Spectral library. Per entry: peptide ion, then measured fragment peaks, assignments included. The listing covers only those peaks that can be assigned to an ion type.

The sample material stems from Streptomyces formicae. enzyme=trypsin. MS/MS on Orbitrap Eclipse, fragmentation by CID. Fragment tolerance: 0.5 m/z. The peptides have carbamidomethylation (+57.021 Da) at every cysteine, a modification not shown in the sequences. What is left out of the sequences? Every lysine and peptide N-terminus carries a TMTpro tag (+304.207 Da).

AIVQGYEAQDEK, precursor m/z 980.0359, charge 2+
[348.20,9] a1, [376.22,39] b1, [451.33,23] y1, [489.32,49] b2
[580.38,66] y2, [588.43,54] b3, [695.41,20] y3, [716.45,49] b4
[773.52,14] b5, [823.49,19] y4, [894.47,55] y5, [936.54,28] b6
[971.00,9] precursor-18(2+), [1023.50,25] y6, [1065.56,46] b7, [1136.62,33] b8
[1186.59,19] y7, [1243.62,94] y8, [1244.62,11] y8 isotope, [1264.56,16] b9
[1353.62,10] y9-18, [1354.60,40] y9-17, [1371.66,59] y9, [1372.71,9] y9 isotope
[1379.71,100] b10, [1380.74,15] b10 isotope, [1470.76,87] y10, [1471.74,17] y10 isotope
[1508.77,51] b11, [1583.82,42] y11
ID confidence: 99%

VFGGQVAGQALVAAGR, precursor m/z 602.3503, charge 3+
[232.14,18] y2, [303.15,30] y3, [374.17,58] y4, [421.68,17] y9(2+)
[473.29,45] y5, [510.81,23] b8(2+), [586.39,40] y6, [610.32,66] b10(2+)
[657.41,23] y7, [667.32,65] b11(2+), [716.45,100] b12(2+), [751.91,69] b13(2+)
[787.45,46] b14(2+), [793.40,25] b5, [842.48,45] y9, [843.43,14] y9 isotope
[892.50,14] b6, [913.45,17] y10
ID confidence: 99%

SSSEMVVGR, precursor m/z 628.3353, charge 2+
[462.21,22] b2-17, [561.28,39] y5, [619.30,100] precursor-18(2+), [695.34,40] b4
[826.35,33] b5, [925.40,39] b6, [1024.52,27] b7, [1081.53,25] b8
ID confidence: 99%